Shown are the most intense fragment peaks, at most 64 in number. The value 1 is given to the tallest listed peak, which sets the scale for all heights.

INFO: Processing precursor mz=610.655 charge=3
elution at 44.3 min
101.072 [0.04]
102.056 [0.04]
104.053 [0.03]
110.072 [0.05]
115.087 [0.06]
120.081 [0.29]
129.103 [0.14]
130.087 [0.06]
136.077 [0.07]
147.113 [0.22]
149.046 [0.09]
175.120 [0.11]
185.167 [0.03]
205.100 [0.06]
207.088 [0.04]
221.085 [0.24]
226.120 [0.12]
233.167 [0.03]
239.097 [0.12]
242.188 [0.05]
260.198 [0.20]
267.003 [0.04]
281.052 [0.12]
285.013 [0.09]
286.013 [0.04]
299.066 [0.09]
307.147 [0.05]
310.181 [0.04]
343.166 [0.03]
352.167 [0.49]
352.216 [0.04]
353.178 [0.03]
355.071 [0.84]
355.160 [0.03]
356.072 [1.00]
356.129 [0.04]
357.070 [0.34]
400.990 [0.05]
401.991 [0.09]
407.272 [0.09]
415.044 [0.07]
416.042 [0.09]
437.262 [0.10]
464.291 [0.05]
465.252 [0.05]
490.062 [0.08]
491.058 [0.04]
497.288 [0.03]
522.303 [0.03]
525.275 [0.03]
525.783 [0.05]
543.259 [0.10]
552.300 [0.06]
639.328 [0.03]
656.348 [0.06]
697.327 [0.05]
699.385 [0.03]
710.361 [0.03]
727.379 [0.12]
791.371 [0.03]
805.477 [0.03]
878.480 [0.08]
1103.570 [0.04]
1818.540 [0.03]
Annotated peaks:
147.113,y(1)
260.198,y(2)
407.272,y(3)
522.303,y(4)
878.480,y(7)
1103.570,y(9)
552.300,y(9)(2+)
543.259,b(5)
656.348,b(6)
727.379,b(7)
129.103,y(1)-18
130.087,y(1)-17
242.188,y(2)-18
639.328,b(6)-17
710.361,b(7)-17
699.385,a(7)
101.072,imm(Q)
102.056,imm(E)
120.081,imm(F)
Call: KANNDLAPQENLDFIK (prob. 90%)
Modifications: none
Theoretical neutral mass: 1828.9319 Da
Intensity explained: 25%
Bonds covered: 8 of 15
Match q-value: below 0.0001
Protein match: Mitochondrial chaperone TCM62 (TCM62, P38228)
Position in protein: 326-341
Protein's organism: Saccharomyces cerevisiae
Observed mass: 1828.943 Da
Residues whose order the peaks leave open: K1-D5, P8-Q9, E10-L12

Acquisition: Taxonomy: Saccharomyces cerevisiae. Conditions of this sample: material: mitochondria; genotype: wild type; method: Orbitrap Exploris 480, DDA positive mode. The proteins had been digested by trypsin. For these spectra the fragmentation method was HCD.